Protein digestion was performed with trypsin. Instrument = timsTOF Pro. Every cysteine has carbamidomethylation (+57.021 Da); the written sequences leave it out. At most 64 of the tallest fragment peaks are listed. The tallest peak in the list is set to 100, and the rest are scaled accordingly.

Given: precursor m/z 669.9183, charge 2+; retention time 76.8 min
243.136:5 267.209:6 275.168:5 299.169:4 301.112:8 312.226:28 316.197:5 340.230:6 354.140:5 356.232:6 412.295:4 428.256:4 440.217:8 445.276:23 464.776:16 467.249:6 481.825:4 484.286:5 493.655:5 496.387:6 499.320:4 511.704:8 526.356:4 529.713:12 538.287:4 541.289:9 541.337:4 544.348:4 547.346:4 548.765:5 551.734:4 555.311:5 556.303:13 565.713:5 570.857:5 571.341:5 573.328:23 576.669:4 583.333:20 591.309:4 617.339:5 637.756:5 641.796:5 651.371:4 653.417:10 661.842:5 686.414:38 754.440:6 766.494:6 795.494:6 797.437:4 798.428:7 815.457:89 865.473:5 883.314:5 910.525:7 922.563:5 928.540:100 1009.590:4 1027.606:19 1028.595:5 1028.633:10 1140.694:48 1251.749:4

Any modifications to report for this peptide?
No modification to report.

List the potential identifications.
VVLVLELQGLQK (prob. 0.99)

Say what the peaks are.
275.168: y2
299.169: int. LQG
312.226: b3
445.276: y4
464.776: y8^2+
556.303: y5-NH3
570.857: y10^2+
573.328: y5
653.417: b6
686.414: y6
766.494: b7
797.437: y7-H2O
798.428: y7-NH3
815.457: y7
910.525: y8-H2O
928.540: y8
1009.590: y9-H2O
1027.606: y9
1140.694: y10